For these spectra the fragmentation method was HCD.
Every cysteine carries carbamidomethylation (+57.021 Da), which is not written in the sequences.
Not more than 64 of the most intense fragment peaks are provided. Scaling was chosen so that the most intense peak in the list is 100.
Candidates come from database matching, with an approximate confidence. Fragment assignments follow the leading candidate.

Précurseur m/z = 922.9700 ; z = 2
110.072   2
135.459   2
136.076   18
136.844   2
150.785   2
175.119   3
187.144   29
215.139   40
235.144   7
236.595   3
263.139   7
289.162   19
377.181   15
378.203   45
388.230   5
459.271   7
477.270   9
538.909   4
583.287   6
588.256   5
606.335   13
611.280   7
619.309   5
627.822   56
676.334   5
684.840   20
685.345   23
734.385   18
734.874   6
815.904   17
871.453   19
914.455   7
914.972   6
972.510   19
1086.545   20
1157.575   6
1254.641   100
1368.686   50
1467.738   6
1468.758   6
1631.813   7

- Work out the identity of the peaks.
  110.07 = imm(H), 136.08 = imm(Y), 175.12 = y1, 187.14 = a2, 215.14 = b2, 235.14 = internal YV-CO, 263.14 = internal YV, 289.16 = y3, 377.18 = internal YVN, 378.20 = b3, 388.23 = y4, 459.27 = y5, 477.27 = b4, 606.34 = y6, 619.31 = y12-NH3^2, 627.82 = y12^2, 676.33 = y13-NH3^2, 684.84 = y13^2, 685.35 = y13^2 iso1, 734.39 = y7, 815.90 = y15^2, 871.45 = y8, 914.46 = precursor-NH3^2, 972.51 = y9, 1086.55 = y10, 1157.58 = y11, 1254.64 = y12, 1368.69 = y13, 1467.74 = y14

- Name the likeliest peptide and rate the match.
  TIYVNPANTHQFAVGGR
Reliability: 0.90

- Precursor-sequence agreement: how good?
  That is an error of -4.1 ppm, since the calculated m/z is 922.9737.

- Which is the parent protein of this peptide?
  DDB1- and CUL4-associated factor 8 (DCAF8, Q5TAQ9), residues 336 to 352.